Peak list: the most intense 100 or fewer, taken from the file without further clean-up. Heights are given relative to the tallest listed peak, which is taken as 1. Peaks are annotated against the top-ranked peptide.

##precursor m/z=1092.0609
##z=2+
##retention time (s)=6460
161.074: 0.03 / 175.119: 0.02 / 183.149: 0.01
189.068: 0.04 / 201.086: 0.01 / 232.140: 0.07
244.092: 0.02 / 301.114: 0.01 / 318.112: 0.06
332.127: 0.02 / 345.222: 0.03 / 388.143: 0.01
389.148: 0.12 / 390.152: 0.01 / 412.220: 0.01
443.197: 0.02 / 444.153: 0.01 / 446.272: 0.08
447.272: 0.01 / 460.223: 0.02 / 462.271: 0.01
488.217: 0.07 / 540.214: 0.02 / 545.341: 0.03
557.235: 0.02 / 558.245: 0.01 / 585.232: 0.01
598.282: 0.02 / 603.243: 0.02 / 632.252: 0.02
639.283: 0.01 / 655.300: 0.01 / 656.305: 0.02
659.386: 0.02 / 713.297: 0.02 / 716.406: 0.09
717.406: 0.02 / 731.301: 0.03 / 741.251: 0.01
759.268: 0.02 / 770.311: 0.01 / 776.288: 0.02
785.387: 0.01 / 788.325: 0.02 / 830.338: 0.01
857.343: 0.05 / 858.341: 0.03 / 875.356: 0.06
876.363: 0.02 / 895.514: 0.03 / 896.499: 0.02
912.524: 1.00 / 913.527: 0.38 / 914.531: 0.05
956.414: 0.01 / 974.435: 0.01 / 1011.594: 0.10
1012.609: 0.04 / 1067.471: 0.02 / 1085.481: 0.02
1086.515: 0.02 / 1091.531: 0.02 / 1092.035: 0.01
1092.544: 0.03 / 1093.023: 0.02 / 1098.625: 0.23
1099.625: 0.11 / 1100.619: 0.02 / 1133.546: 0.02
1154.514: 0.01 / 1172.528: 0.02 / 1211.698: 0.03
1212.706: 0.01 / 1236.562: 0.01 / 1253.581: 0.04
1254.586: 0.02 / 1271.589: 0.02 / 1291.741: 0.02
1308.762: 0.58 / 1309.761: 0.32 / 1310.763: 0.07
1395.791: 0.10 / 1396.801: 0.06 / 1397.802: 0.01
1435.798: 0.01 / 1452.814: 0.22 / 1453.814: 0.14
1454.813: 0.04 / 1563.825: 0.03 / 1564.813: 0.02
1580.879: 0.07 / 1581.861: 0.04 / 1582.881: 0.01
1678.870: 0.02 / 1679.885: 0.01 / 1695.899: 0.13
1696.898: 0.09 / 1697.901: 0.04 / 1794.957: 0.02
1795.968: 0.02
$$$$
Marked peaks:
m/z 161.07: a_2
m/z 175.12: y_1
m/z 189.07: b_2
m/z 201.09: internal EA
m/z 232.14: y_2
m/z 244.09: internal DQ
m/z 301.11: internal DQG
m/z 318.11: b_3
m/z 332.13: internal MEA
m/z 345.22: y_3
m/z 388.14: internal DQGS
m/z 389.15: b_4
m/z 390.15: b_4 isotope
m/z 446.27: y_4
m/z 447.27: y_4 isotope
m/z 460.22: a_5
m/z 488.22: b_5
m/z 545.34: y_5
m/z 585.23: b_6-H2O
m/z 603.24: b_6
m/z 659.39: y_6
m/z 713.30: b_7-H2O
m/z 716.41: y_7
m/z 717.41: y_7 isotope
m/z 731.30: b_7
m/z 770.31: b_8-H2O
m/z 788.33: b_8
m/z 857.34: b_9-H2O
m/z 858.34: b_9-H2O isotope
m/z 875.36: b_9
m/z 876.36: b_9 isotope
m/z 912.52: y_9
m/z 913.53: y_9 isotope
m/z 914.53: y_9 2nd isotope
m/z 1011.59: y_10
m/z 1067.47: b_11-H2O
m/z 1085.48: b_11
m/z 1098.63: y_11
m/z 1099.63: y_11 isotope
m/z 1100.62: y_11 2nd isotope
m/z 1154.51: b_12-H2O
m/z 1172.53: b_12
m/z 1211.70: y_12
m/z 1212.71: y_12 isotope
m/z 1253.58: b_13-H2O
m/z 1254.59: b_13-H2O isotope
m/z 1271.59: b_13
m/z 1291.74: y_13-NH3
m/z 1308.76: y_13
m/z 1309.76: y_13 isotope
m/z 1310.76: y_13 2nd isotope
m/z 1395.79: y_14
m/z 1396.80: y_14 isotope
m/z 1397.80: y_14 2nd isotope
m/z 1435.80: y_15-NH3
m/z 1452.81: y_15
m/z 1453.81: y_15 isotope
m/z 1454.81: y_15 2nd isotope
m/z 1580.88: y_16
m/z 1678.87: y_17-NH3
m/z 1679.89: y_17-NH3 isotope
m/z 1695.90: y_17
m/z 1696.90: y_17 isotope
m/z 1697.90: y_17 2nd isotope
m/z 1794.96: y_18
m/z 1795.97: y_18 isotope
Peptide call: GMEAVDQGSPISVPVGNVTLGR - 0.99
Theoretical neutral mass: 2182.1052 Da
Precursor mass error: +0.9 ppm
Intensity explained: 90%
Backbone bonds with an ion: 19 of 21
Order taken from the database: G1-M2, P14-V15

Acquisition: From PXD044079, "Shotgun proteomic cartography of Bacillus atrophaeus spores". The sample was obtained from Bacillus atrophaeus ATCC 9372. Shotgun proteomics was used to catalogue the proteome of Bacillus atrophaeus spores, a biological indicator used to test decontamination procedures. Four spore protein samples were analysed. Recorded for this sample: strain: ATCC 9372; material: spores; extract: SDS-PAGE single band, trypsin digest. Peptides were produced with trypsin as the protease. Measurements were performed with Q Exactive HF as the instrument.